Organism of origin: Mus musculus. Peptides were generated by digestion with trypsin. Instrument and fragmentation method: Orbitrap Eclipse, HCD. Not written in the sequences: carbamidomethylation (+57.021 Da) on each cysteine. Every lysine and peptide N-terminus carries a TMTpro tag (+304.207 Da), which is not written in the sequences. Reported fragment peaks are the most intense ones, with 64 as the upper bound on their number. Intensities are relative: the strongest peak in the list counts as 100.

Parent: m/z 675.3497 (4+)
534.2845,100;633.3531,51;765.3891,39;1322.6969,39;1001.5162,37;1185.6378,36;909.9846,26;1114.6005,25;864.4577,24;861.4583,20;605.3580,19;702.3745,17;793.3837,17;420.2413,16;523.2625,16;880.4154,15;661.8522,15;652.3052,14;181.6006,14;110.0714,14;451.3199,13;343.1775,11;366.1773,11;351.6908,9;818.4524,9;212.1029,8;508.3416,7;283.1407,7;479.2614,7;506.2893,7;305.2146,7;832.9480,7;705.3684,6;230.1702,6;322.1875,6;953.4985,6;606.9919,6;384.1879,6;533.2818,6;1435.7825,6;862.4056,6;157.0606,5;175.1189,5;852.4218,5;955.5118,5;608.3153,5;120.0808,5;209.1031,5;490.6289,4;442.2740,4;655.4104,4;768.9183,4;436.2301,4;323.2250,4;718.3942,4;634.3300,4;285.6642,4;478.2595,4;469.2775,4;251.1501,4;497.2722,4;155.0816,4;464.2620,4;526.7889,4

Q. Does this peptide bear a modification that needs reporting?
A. Modifications to report: none.

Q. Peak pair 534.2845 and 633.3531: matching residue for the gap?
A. The spacing comes out at 99.0686. That corresponds to valine (V), residue mass 99.0684.

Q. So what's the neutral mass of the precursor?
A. (m/z − 1.00728) × 4 = 2697.370 Da.

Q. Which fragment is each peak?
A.
mz,ion
175.12,y1
322.19,y2
436.23,y4
523.26,y5
652.31,y6
765.39,y7
864.46,y8
1001.52,y9
1114.60,y10
1185.64,y11
1322.70,y12
661.85,y12++
1435.78,y13
718.39,y13++
479.26,y13+++
768.92,y14++
832.95,y16++
861.46,y17++
909.98,y18++
606.99,y18+++
953.50,y19++
420.24,b1
534.28,b2
633.35,b3
793.38,b4
880.42,b5
862.41,b5-H2O
506.29,a2
605.36,a3
852.42,a5
155.08,internal PG
209.10,internal HA
212.10,internal PGG
251.15,internal IH
283.14,internal PGGA
384.19,internal PGGAT
497.27,internal PGGATI
110.07,immonium H
120.08,immonium F
305.21,intact tag

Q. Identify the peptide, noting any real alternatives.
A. DNVCSPGGATIHALHVLESGGFR
Match probability: 0.99

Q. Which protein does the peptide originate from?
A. Pyrroline-5-carboxylate reductase 1, mitochondrial (Pycr1, Q922W5), residues 229 to 251.

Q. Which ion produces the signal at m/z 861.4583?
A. mz=861.4583; ion=y17++; description=the last 17 residues (GGATIHALHVLESGGFR), charge 2+

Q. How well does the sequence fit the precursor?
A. Error +2.9 ppm vs. calculated m/z 675.3477.